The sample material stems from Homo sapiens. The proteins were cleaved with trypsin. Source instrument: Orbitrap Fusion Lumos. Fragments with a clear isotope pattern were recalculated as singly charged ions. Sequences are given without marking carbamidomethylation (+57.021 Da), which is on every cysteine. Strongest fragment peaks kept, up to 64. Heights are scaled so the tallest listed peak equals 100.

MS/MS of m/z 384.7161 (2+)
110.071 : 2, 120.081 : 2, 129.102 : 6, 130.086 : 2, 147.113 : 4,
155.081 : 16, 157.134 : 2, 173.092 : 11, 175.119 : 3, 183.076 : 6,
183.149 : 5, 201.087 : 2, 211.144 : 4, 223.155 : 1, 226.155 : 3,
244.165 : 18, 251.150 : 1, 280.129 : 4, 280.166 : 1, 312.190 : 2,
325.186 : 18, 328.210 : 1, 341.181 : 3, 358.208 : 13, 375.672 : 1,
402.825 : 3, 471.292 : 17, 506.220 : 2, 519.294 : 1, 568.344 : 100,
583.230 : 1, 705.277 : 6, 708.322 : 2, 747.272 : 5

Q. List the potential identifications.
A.
* EAPLNPK: 0.99

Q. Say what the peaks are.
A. 129.102 y1-H2O+, 130.086 y1-NH3+, 147.113 y1+, 173.092 a2+, 183.076 b2-H2O+, 183.149 int PL-CO, 201.087 b2+, 211.144 int PL, 226.155 y2-H2O+, 244.165 y2+, 280.129 b3-H2O+, 325.186 int PLN, 341.181 y3-NH3+, 358.208 y3+, 471.292 y4+, 568.344 y5+

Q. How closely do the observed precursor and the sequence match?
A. The theoretical value, m/z 384.7162, yields a relative error of -0.1 ppm.

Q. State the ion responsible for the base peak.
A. The identity of the m/z 568.344 peak is y5+: the last 5 residues (PLNPK), charge 1+.